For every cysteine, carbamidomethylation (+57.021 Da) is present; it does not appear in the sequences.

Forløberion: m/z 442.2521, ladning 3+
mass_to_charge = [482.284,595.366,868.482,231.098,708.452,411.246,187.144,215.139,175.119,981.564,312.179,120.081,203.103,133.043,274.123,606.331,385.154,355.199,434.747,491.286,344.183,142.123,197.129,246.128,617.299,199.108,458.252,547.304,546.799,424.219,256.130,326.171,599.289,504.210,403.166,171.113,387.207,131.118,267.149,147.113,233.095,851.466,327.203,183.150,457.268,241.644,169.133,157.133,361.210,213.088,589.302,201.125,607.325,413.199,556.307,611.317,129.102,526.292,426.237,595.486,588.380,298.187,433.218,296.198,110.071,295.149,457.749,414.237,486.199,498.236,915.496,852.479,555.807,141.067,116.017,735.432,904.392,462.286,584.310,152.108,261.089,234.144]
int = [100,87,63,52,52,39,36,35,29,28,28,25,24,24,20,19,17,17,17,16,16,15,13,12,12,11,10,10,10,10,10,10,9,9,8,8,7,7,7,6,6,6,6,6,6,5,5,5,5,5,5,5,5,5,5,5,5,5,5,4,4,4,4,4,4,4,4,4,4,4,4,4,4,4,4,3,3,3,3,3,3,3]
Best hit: ITELCLLAVHR
Confidence: 99%
Modified residues: only the fixed ones; Molecular formula: C58H101N17O16S; Calculated mass: 1323.7333 Da; Precursor error: +0.9 ppm; Intensity explained: 77%; Backbone bonds with an ion: 10 of 10; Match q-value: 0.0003; Protein match: exodeoxyribonuclease III (Trex1, F7F432); Residues: 31-41; Protein's organism: Rattus norvegicus; Measured neutral mass: 1323.734 Da; Order taken from the database: none
Ion assignments: 110.071: H immonium, 133.043: C(cam) immonium, 171.113: int AV, 175.119: y1, 187.144: a2, 197.129: b2-H2O, 203.103: int TE-CO, 213.088: int TE-H2O, 215.139: b2, 231.098: int TE, 241.644: y4 2+, 246.128: int LC-CO, 274.123: int LC, 295.149: y2-NH3, 298.187: y5 2+, 312.179: y2, 326.171: b3-H2O, 344.183: b3, 385.154: int ELC-H2O, 387.207: int LCL, 403.166: int ELC, 411.246: y3, 426.237: y7-NH3 2+, 434.747: y7 2+, 457.268: b4, 482.284: y4, 491.286: y8 2+, 504.210: int TELC, 546.799: y9-H2O 2+, 547.304: y9-H2O 2+ M+1, 555.807: y9 2+, 556.307: y9 2+ M+1, 589.302: a5, 595.366: y5, 599.289: b5-H2O, 606.331: y10 2+, 617.299: b5, 708.452: y6, 851.466: y7-NH3, 868.482: y7, 981.564: y8

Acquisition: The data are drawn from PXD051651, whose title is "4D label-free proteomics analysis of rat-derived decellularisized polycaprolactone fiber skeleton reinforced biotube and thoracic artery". Organism: Rattus norvegicus. Experimental condition: material: decellularized polycaprolactone fiber reinforced biotube. Protein digestion was performed with trypsin. Which instrument and fragmentation? Orbitrap Fusion and HCD.